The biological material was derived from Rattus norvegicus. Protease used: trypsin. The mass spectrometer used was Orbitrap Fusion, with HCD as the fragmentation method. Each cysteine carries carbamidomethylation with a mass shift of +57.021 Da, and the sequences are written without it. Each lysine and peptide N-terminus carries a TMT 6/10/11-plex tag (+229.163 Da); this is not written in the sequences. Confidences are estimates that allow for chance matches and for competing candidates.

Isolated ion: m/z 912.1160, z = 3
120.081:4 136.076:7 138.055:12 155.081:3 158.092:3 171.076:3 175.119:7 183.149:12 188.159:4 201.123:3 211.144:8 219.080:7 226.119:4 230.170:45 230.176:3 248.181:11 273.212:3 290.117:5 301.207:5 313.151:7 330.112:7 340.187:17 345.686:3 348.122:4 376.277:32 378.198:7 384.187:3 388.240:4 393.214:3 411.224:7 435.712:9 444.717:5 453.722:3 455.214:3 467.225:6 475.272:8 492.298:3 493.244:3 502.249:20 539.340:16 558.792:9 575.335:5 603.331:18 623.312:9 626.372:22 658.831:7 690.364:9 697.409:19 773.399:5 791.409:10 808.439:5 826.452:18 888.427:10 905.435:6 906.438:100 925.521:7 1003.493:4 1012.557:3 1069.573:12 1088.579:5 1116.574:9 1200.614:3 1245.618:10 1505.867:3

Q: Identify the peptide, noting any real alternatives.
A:
1. ASSQSTDPLEAM(+15.99)AMGSVEASYK, probability 90%
2. ASSQSTDPLEAMAM(+15.99)GSVEASYK, probability 5%

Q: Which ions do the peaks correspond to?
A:
| m/z | ion |
|---|---|
| 376.277 | y1 |
| 539.340 | y2 |
| 626.372 | y3 |
| 697.409 | y4 |
| 826.452 | y5 |
| 925.521 | y6 |
| 1012.557 | y7 |
| 1069.573 | y8 |
| 1200.614 | y9 |
| 301.207 | b1 |
| 388.240 | b2 |
| 475.272 | b3 |
| 603.331 | b4 |
| 690.364 | b5 |
| 791.409 | b6 |
| 906.438 | b7 |
| 1003.493 | b8 |
| 1116.574 | b9 |
| 1245.618 | b10 |
| 808.439 | y5-H2O |
| 773.399 | b6-H2O |
| 888.427 | b7-H2O |
| 273.212 | a1 |
| 575.335 | a4 |
| 1088.579 | a9 |
| 183.149 | int PL-CO |
| 211.144 | int PL |
| 219.080 | int AM(+15.99) |
| 290.117 | int AM(+15.99)A |
| 330.112 | int EAM(+15.99)-H2O |
| 340.187 | int PLE |
| 348.122 | int EAM(+15.99) |
| 411.224 | int PLEA |
| 455.214 | int DPLE |
| 136.076 | imm(Y) |
| 230.170 | tag ion |

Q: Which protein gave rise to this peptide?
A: Pyruvate kinase PKM (Pkm, P11980), residues 401 to 422; number of other genes with the same peptide: 1.

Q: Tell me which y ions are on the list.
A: y1, y2, y3, y4, y5, y6, y7, y8 and y9.